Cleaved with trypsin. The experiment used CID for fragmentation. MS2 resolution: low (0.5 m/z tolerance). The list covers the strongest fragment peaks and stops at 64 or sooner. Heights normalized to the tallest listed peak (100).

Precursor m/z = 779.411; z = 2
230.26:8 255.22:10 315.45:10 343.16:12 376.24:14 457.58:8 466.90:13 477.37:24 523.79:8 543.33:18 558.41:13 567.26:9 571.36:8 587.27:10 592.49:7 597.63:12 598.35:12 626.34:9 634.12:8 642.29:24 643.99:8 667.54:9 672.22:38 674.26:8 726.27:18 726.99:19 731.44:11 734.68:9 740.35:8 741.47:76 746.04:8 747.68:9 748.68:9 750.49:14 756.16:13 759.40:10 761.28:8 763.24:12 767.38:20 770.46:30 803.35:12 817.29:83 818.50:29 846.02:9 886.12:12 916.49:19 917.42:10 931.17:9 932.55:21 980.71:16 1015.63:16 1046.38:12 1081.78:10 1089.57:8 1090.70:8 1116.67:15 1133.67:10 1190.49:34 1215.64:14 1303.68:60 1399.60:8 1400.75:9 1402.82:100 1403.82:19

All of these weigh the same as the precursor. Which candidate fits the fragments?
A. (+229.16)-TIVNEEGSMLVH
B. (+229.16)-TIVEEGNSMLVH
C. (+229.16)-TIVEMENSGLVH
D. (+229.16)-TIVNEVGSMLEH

C ((+229.16)-TIVEMENSGLVH). The matched b and y ions number 6 for A, 8 for B, 13 for C and 3 for D.

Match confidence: 98%
Labelled peaks: 255.22 is y2; 626.34 is y6; 1015.63 is y9; 543.33 is b3; 672.22 is b4; 803.35 is b5; 932.55 is b6; 1046.38 is b7; 1133.67 is b8; 1190.49 is b9; 1303.68 is b10; 1402.82 is b11; 1116.67 is b8-NH3; 770.46 is precursor-H2O^2; 1403.82 is b11 M+1